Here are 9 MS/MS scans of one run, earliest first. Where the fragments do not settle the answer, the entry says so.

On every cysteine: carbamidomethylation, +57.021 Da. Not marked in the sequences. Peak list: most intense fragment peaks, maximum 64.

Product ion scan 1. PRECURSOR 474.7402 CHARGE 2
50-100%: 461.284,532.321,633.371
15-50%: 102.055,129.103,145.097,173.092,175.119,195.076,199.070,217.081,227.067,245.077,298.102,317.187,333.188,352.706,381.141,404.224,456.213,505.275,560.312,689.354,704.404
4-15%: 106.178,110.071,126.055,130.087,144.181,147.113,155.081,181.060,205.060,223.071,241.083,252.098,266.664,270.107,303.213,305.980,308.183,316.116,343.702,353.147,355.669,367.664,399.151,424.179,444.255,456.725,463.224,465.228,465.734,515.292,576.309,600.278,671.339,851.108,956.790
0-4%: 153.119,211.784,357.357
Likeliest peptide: EDATAGTRK, very high
PTMs: none
Bonds covered: 6 of 8
Organism: Homo sapiens
Residues whose order the peaks leave open: E1-D2, G6-T7
Annotated peaks: 147.113 [y1] | 303.213 [y2] | 461.284 [y4] | 532.321 [y5] | 266.664 [y5++] | 633.371 [y6] | 317.187 [y6++] | 704.404 [y7] | 352.706 [y7++] | 245.077 [b2] | 316.116 [b3] | 129.103 [y1-H2O] | 130.087 [y1-NH3] | 444.255 [y4-NH3] | 515.292 [y5-NH3] | 308.183 [y6-H2O++] | 343.702 [y7-H2O++] | 227.067 [b2-H2O] | 298.102 [b3-H2O] | 399.151 [b4-H2O] | 102.055 [a1] | 217.081 [a2] | 465.734 [precursor-H2O++] | 145.097 [int(AT-CO)] | 155.081 [int(AT-H2O)] | 173.092 [int(AT)]

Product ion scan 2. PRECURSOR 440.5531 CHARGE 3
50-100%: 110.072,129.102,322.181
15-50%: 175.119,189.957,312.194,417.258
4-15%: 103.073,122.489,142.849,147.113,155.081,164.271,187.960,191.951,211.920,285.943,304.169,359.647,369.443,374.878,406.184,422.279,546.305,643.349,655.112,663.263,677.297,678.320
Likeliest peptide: [Gln->pyro-Glu]-QAGGHKDPEKNR, high
PTMs: cyclisation to pyroglutamate on the N-terminus
Bonds covered: 4 of 11
Organism: Homo sapiens
Residues whose order the peaks leave open: Q1-D7, K10-N11
Annotated peaks: 175.119 [y1] | 417.258 [y3] | 546.305 [y4] | 643.349 [y5] | 322.181 [y5++] | 677.297 [b7] | 155.081 [a2] | 110.072 [Imm-H]

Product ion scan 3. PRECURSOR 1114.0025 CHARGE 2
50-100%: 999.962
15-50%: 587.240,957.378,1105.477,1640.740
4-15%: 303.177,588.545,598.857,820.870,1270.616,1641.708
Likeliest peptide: [Acetyl]-ADSRDPASDQMQHWKEQR, low
Annotated peaks: 303.177 [y2] | 1270.616 [y9] | 1640.740 [y13] | 820.870 [y13++] | 999.962 [y16++] | 587.240 [b5] | 957.378 [b9] | 1105.477 [precursor-NH3++]

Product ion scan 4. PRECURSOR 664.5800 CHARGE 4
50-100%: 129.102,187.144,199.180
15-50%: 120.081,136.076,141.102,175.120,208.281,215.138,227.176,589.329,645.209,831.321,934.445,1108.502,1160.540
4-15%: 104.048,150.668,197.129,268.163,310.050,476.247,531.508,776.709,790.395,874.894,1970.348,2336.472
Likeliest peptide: LITLEEEM[Oxidation]TKYKPESEELTAER, high
PTMs: oxidation on M8
Bonds covered: 8 of 21
Organism: Homo sapiens
Residues whose order the peaks leave open: L4-T9, K10-K12, P13-E14, S15-E17, T19-E21
Annotated peaks: 175.120 [y1] | 476.247 [y4] | 589.329 [y5] | 934.445 [y8] | 1160.540 [y10] | 790.395 [y13++] | 776.709 [y19+++] | 227.176 [b2] | 199.180 [a2] | 187.144 [int(IT-CO)] | 197.129 [int(IT-H2O)] | 215.138 [int(IT)] | 136.076 [Imm-Y]

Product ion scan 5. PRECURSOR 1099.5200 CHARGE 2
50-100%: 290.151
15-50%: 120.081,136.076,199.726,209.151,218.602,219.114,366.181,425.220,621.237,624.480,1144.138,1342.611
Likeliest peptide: FAAYFQQGDMESNGKYITK, low
Annotated peaks: 1342.611 [y12] | 219.114 [b2] | 290.151 [b3] | 120.081 [Imm-F] | 136.076 [Imm-Y]

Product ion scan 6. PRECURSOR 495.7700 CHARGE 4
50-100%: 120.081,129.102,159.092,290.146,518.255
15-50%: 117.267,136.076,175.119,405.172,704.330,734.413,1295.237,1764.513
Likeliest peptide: KKGFTTAILTNTWLDDR, high
PTMs: none
Bonds covered: 7 of 16
Organism: Homo sapiens
Residues whose order the peaks leave open: G3-A7, I8-T12
Annotated peaks: 175.119 [y1] | 290.146 [y2] | 405.172 [y3] | 518.255 [y4] | 704.330 [y5] | 129.102 [b2++] | 734.413 [b7] | 120.081 [Imm-F] | 159.092 [Imm-W]

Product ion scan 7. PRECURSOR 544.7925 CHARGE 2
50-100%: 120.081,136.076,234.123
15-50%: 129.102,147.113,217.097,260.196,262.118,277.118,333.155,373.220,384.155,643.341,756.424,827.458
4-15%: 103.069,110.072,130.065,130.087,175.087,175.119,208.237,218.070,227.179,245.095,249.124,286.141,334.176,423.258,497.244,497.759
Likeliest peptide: NFAIGYYLK, very high
PTMs: none
Bonds covered: 6 of 8
Organism: Homo sapiens
Residues whose order the peaks leave open: N1-F2, G5-Y6
Annotated peaks: 147.113 [y1] | 260.196 [y2] | 423.258 [y3] | 643.341 [y5] | 756.424 [y6] | 827.458 [y7] | 262.118 [b2] | 333.155 [b3] | 129.102 [y1-H2O] | 130.087 [y1-NH3] | 245.095 [b2-NH3] | 234.123 [a2] | 334.176 [int(IGY)] | 384.155 [int(GYY)] | 120.081 [Imm-F] | 136.076 [Imm-Y]

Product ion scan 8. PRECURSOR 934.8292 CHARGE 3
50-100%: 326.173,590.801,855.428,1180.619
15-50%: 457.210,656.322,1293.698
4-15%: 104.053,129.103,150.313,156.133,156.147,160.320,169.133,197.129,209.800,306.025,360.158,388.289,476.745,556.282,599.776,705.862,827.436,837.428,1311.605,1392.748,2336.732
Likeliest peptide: EQARAEGIPVEMVVIGDDSAFTVLKK, high
PTMs: none
Bonds covered: 8 of 25
Organism: Homo sapiens
Residues whose order the peaks leave open: E1-A5, E6-I8, V10-E11, I15-V23, L24-K26
Annotated peaks: 388.289 [y3] | 1293.698 [y12] | 1392.748 [y13] | 556.282 [b5] | 855.428 [b8] | 476.745 [b9++] | 590.801 [b11++] | 656.322 [b12++] | 705.862 [b13++] | 129.103 [y1-H2O] | 837.428 [b8-H2O] | 827.436 [a8] | 169.133 [int(PV-CO)] | 197.129 [int(PV)] | 326.173 [int(PVE)] | 360.158 [int(VEM)] | 457.210 [int(PVEM)] | 104.053 [Imm-M]

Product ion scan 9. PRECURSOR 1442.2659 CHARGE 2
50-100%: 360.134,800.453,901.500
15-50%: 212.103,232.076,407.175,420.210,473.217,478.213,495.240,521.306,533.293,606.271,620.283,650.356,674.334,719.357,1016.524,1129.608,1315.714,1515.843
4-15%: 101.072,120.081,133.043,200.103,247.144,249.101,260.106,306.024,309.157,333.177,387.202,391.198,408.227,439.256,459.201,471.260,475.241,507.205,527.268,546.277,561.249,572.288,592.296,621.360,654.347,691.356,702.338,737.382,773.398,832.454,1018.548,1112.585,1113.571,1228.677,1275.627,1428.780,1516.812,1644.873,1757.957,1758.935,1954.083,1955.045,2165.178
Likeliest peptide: FVCAQLPNPVLESISVIDTPGILSGEK, very high
PTMs: only the fixed ones
Bonds covered: 17 of 26
Organism: Homo sapiens
Residues whose order the peaks leave open: F1-V2, P7-N8, P9-V10, E12-I14, P20-I22, G25-K27
Annotated peaks: 333.177 [y3] | 420.210 [y4] | 533.293 [y5] | 800.453 [y8] | 901.500 [y9] | 1016.524 [y10] | 1129.608 [y11] | 1228.677 [y12] | 1315.714 [y13] | 1644.873 [y16] | 1757.957 [y17] | 1954.083 [y19] | 2165.178 [y21] | 247.144 [b2] | 407.175 [b3] | 478.213 [b4] | 606.271 [b5] | 719.357 [b6] | 1112.585 [y11-NH3] | 691.356 [a6] | 200.103 [int(AQ)] | 212.103 [int(PN)] | 232.076 [int(CA)] | 260.106 [int(VC)] | 309.157 [int(PNP)] | 360.134 [int(CAQ)] | 408.227 [int(PNPV)] | 439.256 [int(PVLE)] | 459.201 [int(VCAQ)] | 473.217 [int(CAQL)] | 521.306 [int(PNPVL)] | 650.356 [int(PNPVLE)] | 101.072 [Imm-Q] | 120.081 [Imm-F] | 133.043 [Imm-C(cam)]

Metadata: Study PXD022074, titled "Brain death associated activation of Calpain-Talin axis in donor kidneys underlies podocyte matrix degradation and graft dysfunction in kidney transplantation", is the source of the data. Sample origin: Homo sapiens. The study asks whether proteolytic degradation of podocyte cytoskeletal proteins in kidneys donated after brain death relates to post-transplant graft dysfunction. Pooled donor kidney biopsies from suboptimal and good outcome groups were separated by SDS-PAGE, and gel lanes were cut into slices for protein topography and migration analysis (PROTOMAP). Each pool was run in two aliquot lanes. Conditions of this sample: run type: fraction series; material: kidney cortex biopsy, pooled; fraction: gel slice 12. The protease used was trypsin. Tandem mass spectra were obtained on Q Exactive HF.